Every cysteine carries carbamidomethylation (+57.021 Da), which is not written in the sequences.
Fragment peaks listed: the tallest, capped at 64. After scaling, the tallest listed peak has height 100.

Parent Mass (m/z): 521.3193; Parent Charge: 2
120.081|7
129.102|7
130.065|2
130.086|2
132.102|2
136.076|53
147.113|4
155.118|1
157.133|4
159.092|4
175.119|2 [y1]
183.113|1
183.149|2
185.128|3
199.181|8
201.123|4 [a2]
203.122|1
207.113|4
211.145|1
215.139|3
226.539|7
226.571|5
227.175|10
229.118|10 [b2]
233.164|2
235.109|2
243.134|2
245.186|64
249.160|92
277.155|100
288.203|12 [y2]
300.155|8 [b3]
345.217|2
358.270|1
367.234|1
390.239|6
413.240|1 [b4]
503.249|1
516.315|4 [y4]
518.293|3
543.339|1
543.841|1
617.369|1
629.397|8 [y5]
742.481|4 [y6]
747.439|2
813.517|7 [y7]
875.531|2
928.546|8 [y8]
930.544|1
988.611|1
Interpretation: IDALILDLR
Confidence in the match: 90%
PTMs: none
Backbone bonds with an ion: 7 of 8
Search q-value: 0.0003
Precursor neutral mass: 1040.624 Da
Residues whose order the peaks leave open: L6-D7

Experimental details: The analysed material came from Fervidobacterium pennivorans DSM 9078. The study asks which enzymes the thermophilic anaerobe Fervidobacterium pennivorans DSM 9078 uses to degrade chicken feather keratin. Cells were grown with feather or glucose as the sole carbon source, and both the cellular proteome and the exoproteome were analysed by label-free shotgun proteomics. The proteins had been digested by trypsin. What were the spectra measured on? Orbitrap Exploris 480.